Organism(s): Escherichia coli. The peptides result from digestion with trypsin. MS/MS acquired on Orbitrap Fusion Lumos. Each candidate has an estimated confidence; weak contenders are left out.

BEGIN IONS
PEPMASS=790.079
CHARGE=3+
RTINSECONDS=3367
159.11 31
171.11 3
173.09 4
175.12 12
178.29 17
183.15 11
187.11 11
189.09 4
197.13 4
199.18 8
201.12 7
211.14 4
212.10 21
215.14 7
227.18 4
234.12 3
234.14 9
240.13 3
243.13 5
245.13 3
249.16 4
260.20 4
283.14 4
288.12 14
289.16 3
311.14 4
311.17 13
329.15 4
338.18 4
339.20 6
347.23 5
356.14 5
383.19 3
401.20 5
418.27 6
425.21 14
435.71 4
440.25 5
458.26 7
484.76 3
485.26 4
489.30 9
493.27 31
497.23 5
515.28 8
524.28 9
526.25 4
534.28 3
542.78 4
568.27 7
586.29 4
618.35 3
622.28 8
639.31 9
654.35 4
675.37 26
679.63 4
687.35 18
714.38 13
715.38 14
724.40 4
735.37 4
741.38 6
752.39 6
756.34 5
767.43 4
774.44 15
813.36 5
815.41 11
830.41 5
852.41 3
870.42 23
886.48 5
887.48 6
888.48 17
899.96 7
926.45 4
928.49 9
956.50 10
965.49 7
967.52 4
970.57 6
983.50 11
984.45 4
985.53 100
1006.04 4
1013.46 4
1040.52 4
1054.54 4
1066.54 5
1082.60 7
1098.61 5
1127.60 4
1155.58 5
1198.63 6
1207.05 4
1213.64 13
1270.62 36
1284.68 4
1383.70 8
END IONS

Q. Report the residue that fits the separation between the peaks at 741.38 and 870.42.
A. A gap of 129.04 fits glutamate (E), residue mass 129.04.

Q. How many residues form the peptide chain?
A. Length: 23 residues.

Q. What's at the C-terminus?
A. Lysine, written K.

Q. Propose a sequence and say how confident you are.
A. DTKLGPEEITADIPNVGEAALSK (confidence 99%)

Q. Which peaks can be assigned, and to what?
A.
int(LG) 171.11
b3^2 173.09
int(IP-28) 183.15
a2 189.09
int(IT-18) 197.13
y4-17^2 201.12
int(IP) 211.14
int(PN) 212.10
int(IT) 215.14
y2 234.14
int(EI) 243.13
int(TAD) 288.12
int(PNV) 311.17
int(GEAA) 329.15
y3 347.23
int(PEE) 356.14
int(ITAD) 401.20
y4 418.27
b8^2 435.71
b4-18 440.25
b4 458.26
y10-17^2 484.76
y10-17^2+i 485.26
y5 489.30
y10^2 493.27
int(PNVGE) 497.23
b5 515.28
b10^2 542.78
int(PNVGEA) 568.27
y6 618.35
y7 675.37
b7 741.38
y8 774.44
b8-18 852.41
b8 870.42
y9 888.48
b9-18 965.49
y10-18 967.52
b9 983.50
y10 985.53
b10-18 1066.54
y11 1098.61
a11 1127.60
b11 1155.58
y12 1213.64
b12 1270.62
y13 1284.68
b13 1383.70

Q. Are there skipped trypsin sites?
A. The enzyme failed to cut after K3, giving a count of 1.